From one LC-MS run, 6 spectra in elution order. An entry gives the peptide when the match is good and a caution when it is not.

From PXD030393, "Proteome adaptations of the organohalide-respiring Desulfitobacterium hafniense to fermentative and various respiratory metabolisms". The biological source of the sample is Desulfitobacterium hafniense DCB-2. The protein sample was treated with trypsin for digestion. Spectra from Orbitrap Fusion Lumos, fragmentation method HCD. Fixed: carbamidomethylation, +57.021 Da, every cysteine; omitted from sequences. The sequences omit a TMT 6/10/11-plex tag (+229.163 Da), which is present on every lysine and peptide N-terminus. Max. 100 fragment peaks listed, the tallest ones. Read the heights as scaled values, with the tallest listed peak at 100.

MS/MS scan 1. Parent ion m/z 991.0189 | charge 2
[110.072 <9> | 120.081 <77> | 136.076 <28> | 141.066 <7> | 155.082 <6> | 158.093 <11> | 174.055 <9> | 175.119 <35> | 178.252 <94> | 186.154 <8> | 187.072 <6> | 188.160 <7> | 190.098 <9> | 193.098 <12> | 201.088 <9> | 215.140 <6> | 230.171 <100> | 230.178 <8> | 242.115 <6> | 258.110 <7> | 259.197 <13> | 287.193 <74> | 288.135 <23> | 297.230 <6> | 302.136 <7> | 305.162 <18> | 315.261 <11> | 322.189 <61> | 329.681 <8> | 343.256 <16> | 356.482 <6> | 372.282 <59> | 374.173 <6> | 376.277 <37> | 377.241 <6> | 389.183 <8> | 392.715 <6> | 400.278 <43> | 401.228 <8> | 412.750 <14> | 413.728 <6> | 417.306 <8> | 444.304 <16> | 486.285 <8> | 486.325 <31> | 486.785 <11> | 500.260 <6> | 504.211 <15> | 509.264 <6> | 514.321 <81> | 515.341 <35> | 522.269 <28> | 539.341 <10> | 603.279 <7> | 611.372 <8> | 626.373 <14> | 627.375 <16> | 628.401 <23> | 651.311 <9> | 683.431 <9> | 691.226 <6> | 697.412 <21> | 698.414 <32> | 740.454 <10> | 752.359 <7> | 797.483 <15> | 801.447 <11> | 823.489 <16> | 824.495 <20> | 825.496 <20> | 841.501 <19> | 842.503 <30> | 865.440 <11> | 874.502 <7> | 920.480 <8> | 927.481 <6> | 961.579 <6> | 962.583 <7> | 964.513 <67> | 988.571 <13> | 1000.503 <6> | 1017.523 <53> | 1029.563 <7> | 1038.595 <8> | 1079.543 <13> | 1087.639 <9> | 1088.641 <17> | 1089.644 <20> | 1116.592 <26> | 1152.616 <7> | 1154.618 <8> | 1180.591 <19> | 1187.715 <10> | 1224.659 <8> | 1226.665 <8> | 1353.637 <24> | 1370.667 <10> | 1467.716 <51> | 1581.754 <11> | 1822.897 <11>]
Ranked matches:
- GINPW(kyn)TDVLTEAEFR	good, 90%
Calculated mass: 1980.0155 Da | Bond coverage: 13 of 14
Identified fragments:
* 120.08 = imm(F)
* 158.09 = y1-NH3
* 175.12 = y1
* 201.09 = EA internal
* 215.14 = LT internal
* 230.17 = intact tag
* 259.20 = a1
* 287.19 = b1
* 288.14 = PW(kyn) internal
* 302.14 = TEA internal
* 305.16 = y2-NH3
* 322.19 = y2
* 372.28 = a2
* 389.18 = PW(kyn)T internal
* 400.28 = b2
* 486.33 = a3
* 504.21 = PW(kyn)TD internal
* 514.32 = b3
* 522.27 = y4
* 603.28 = PW(kyn)TDV internal
* 611.37 = b4
* 651.31 = y5
* 752.36 = y6
* 801.45 = b5
* 865.44 = y7
* 964.51 = y8
* 1000.50 = b7-NH3
* 1017.52 = b7
* 1079.54 = y9
* 1116.59 = b8
* 1180.59 = y10
* 1353.64 = y11-NH3
* 1370.67 = y11
* 1467.72 = y12
* 1581.75 = y13

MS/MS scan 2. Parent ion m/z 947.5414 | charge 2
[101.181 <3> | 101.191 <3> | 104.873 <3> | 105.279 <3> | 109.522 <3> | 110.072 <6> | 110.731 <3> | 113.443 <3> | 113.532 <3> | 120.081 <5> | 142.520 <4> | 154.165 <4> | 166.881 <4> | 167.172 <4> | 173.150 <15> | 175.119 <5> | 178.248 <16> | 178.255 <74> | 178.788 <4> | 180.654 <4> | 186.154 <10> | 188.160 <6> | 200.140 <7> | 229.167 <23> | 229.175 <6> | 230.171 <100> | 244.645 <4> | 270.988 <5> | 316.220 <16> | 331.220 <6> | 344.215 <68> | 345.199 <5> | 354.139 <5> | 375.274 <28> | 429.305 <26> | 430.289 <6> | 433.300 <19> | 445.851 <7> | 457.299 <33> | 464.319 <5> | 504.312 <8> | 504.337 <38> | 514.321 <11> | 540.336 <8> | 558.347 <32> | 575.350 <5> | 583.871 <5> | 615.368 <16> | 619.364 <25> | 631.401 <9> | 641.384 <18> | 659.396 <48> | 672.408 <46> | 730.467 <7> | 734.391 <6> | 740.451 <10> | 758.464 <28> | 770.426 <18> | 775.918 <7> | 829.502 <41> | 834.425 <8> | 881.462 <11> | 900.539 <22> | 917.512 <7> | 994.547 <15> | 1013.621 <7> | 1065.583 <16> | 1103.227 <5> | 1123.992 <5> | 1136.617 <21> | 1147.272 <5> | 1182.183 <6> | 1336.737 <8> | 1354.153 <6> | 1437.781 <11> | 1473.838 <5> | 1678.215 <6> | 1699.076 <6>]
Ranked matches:
- NITTVAALFDDAGK	firm, 99%
Calculated mass: 1893.0613 Da | Bond coverage: 12 of 13 | Termini: one end was not made by the enzyme
Identified fragments:
* 120.08 = imm(F)
* 230.17 = intact tag
* 316.22 = a1
* 344.22 = b1
* 429.31 = a2
* 433.30 = y2
* 457.30 = b2
* 504.34 = y3
* 540.34 = b3-H2O
* 558.35 = b3
* 619.36 = y4
* 631.40 = a4
* 641.38 = b4-H2O
* 659.40 = b4
* 730.47 = a5
* 734.39 = y5
* 740.45 = b5-H2O
* 758.46 = b5
* 829.50 = b6
* 881.46 = y6
* 900.54 = b7
* 994.55 = y7
* 1013.62 = b8
* 1065.58 = y8
* 1136.62 = y9
* 1336.74 = y11
* 1437.78 = y12

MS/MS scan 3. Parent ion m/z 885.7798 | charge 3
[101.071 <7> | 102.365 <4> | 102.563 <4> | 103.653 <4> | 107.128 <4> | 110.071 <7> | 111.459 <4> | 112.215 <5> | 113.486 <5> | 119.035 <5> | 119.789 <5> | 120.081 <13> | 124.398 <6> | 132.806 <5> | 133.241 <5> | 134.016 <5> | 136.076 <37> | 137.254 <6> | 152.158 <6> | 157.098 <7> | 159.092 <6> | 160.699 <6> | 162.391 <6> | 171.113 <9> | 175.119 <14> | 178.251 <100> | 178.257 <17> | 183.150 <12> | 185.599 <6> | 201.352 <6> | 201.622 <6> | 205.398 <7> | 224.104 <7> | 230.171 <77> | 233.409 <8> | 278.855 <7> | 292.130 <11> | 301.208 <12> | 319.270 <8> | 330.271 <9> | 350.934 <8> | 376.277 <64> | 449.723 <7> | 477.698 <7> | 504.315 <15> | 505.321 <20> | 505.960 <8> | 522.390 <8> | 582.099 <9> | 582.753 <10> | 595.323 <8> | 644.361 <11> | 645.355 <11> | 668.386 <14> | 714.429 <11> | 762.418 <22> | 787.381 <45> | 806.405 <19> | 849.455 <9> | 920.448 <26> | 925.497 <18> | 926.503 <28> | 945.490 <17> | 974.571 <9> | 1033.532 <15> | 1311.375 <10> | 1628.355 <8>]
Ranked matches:
- AW(kyn)WENIISGEYQNYYEK	tentative, 45%
- AWW(kyn)ENIISGEYQNYYEK	tentative, 45%
These differ only in where the modification sits.
Identified fragments, taking the likeliest candidate:
* 101.07 = imm(Q)
* 136.08 = imm(Y)
* 159.09 = imm(W)
* 230.17 = intact tag
* 301.21 = b1
* 376.28 = y1
* 505.32 = y2
* 668.39 = y3
* 806.41 = b4
* 920.45 = b5
* 945.49 = y5
* 1033.53 = b6

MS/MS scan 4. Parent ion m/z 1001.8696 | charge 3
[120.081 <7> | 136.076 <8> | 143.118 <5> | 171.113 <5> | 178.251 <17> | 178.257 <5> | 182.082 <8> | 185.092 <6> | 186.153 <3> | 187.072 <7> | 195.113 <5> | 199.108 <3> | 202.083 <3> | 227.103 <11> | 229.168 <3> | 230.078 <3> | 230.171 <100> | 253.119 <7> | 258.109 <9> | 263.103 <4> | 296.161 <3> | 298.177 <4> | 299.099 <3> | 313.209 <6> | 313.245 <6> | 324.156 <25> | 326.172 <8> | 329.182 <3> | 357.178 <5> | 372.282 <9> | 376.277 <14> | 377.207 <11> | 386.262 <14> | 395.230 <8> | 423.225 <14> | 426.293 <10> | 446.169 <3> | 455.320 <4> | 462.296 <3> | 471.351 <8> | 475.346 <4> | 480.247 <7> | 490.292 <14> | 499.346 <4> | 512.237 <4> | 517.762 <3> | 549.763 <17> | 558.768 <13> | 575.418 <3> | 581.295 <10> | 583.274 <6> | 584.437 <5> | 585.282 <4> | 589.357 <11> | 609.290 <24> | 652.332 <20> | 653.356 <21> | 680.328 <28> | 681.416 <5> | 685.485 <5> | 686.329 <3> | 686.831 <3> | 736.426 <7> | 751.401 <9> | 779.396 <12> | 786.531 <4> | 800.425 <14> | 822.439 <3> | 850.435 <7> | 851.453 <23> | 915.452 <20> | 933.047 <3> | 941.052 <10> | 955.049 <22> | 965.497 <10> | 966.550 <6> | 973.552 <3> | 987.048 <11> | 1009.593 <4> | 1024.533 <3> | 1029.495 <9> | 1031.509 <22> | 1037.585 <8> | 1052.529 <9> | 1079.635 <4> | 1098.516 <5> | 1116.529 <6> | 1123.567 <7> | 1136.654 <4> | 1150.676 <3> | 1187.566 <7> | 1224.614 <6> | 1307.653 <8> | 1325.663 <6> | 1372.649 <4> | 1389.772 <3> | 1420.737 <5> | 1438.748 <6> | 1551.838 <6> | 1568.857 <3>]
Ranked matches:
- M(ox)IYFDNSATTLIKPPEVGEAVAY	firm, 99%
Calculated mass: 3002.5717 Da | Bond coverage: 13 of 22 | Termini: one end was not made by the enzyme
Identified fragments:
* 120.08 = imm(F)
* 136.08 = imm(Y)
* 182.08 = y1
* 230.17 = intact tag
* 253.12 = y2
* 258.11 = GEA internal
* 324.16 = PPE internal
* 326.17 = PEV internal
* 357.18 = VGEA internal
* 377.21 = b1
* 423.23 = y4
* 426.29 = b2-CH4SO
* 462.30 = a2
* 480.25 = PPEVG internal
* 490.29 = b2
* 512.24 = PEVGE internal
* 583.27 = PEVGEA internal
* 584.44 = LIK internal
* 589.36 = b3-CH4SO
* 609.29 = y6
* 653.36 = b3
* 681.42 = KPPE internal
* 685.49 = TLIK internal
* 736.43 = b4-CH4SO
* 800.43 = b4
* 851.45 = b5-CH4SO
* 915.45 = b5
* 965.50 = b6-CH4SO
* 987.05 = b13 2+
* 1029.50 = b6
* 1031.51 = y10
* 1052.53 = b7-CH4SO
* 1098.52 = b7-H2O
* 1116.53 = b7
* 1123.57 = b8-CH4SO
* 1187.57 = b8
* 1224.61 = b9-CH4SO
* 1325.66 = b10-CH4SO
* 1438.75 = b11-CH4SO
* 1551.84 = b12-CH4SO

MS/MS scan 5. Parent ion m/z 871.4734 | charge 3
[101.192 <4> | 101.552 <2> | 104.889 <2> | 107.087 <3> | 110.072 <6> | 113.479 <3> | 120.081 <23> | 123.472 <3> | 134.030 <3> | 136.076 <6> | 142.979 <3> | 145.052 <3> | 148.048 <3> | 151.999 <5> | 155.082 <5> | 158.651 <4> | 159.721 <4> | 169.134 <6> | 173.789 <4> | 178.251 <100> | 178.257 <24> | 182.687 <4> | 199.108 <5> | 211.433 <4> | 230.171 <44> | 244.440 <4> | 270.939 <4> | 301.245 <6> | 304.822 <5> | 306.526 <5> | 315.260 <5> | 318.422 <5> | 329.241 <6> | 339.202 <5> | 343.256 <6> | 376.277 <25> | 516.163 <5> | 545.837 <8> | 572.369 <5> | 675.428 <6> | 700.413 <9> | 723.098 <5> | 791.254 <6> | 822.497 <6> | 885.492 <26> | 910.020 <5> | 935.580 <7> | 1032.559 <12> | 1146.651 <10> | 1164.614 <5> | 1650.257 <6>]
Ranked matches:
- VLEEGQFLCGN(deam)QALFAEVK via the M+1 peak	tentative, 50%
- VLEEGQFLCGNQALFAEVK via the M+2 peak	speculative, 25%
- VLEEGQFLCGNQ(deam)ALFAEVK via the M+1 peak	speculative, 15%
Deamidation and a 13C precursor both add about 1 Da.
Identified fragments, taking the likeliest candidate:
* 120.08 = imm(F)
* 230.17 = intact tag
* 301.25 = a1
* 329.24 = b1
* 376.28 = y1
* 675.43 = y4
* 700.41 = b4
* 822.50 = y5
* 885.49 = b6
* 935.58 = y6
* 1032.56 = b7

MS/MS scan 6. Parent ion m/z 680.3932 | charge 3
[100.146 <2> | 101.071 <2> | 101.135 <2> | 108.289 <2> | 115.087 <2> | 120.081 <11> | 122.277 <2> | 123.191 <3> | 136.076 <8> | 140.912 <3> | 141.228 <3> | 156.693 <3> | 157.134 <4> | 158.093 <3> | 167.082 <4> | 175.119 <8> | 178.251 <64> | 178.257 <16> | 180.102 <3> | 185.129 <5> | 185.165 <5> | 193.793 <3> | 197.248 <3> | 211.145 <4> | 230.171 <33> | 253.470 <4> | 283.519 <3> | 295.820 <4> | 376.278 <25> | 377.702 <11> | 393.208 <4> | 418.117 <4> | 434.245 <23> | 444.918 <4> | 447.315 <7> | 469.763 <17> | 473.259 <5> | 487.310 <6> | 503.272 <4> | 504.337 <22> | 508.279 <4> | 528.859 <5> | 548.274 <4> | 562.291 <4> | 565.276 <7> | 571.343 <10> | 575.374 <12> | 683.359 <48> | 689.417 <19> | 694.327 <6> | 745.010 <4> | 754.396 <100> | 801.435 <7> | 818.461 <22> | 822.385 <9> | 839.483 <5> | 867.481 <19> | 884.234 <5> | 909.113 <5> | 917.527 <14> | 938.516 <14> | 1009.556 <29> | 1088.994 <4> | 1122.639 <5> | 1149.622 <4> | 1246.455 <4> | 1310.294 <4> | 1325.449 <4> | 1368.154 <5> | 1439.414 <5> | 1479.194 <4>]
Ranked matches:
- ADGLD(-h2o)ALAALVENAQK	good, 85%
Calculated mass: 2038.1464 Da | Bond coverage: 12 of 15
Identified fragments:
* 101.07 = imm(Q)
* 157.13 = AL-CO internal
* 185.13 = AL internal
* 230.17 = intact tag
* 376.28 = y1
* 473.26 = b3
* 487.31 = y2-NH3
* 504.34 = y2
* 575.37 = y3
* 683.36 = b5
* 689.42 = y4
* 754.40 = b6
* 801.44 = y5-NH3
* 818.46 = y5
* 839.48 = a7
* 867.48 = b7
* 917.53 = y6
* 938.52 = b8
* 1009.56 = b9
* 1122.64 = b10